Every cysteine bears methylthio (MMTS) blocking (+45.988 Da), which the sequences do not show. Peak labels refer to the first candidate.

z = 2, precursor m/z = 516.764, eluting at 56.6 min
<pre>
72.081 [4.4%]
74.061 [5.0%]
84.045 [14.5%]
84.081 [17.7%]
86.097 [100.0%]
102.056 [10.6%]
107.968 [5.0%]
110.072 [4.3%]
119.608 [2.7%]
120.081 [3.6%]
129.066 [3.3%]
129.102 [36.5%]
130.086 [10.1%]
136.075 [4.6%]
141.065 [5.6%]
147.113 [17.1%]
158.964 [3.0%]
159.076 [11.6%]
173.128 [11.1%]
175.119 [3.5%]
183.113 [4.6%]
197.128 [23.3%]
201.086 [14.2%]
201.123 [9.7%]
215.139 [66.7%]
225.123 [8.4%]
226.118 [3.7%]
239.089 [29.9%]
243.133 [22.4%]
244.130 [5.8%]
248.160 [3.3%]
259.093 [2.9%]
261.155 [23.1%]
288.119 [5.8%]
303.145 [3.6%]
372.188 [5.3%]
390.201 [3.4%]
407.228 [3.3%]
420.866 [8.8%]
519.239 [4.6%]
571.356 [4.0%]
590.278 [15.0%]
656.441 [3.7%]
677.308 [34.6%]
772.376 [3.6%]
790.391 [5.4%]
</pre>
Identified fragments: 147.113 -> y1, 261.155 -> y2, 390.201 -> y3, 519.239 -> y4, 590.278 -> y5, 677.308 -> y6, 790.391 -> y7, 243.133 -> b2, 772.376 -> b7, 129.102 -> y1-18, 130.086 -> y1-17, 244.130 -> y2-17, 372.188 -> y3-18, 225.123 -> b2-18, 102.056 -> a1, 215.139 -> a2, 141.065 -> internal-SA-18, 159.076 -> internal-SA, 173.128 -> internal-LS-28, 183.113 -> internal-LS-18, 201.086 -> internal-AE, 201.123 -> internal-LS, 259.093 -> internal-EE, 288.119 -> internal-SAE, 84.045 -> immonium E-18, 84.081 -> immonium K-17, 86.097 -> immonium L/I
Ranked matches:
1) ELLSAEENK	very high
Formula: C43H73N11O18; Matched intensity: 79%; Bond coverage: 7 of 8; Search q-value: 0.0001; Protein's organism: Homo sapiens

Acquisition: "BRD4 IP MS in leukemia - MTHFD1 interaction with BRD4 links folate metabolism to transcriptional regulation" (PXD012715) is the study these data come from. Organism(s): Homo sapiens. Recorded for this sample: strain: MV4-11; material: nuclear extract of leukemia cells; treatment: anti-BRD4 pull-down; extract: BRD4 immunopurification, on-bead digest. The digestion used trypsin. MS2 spectra: HCD, acquired on Q Exactive.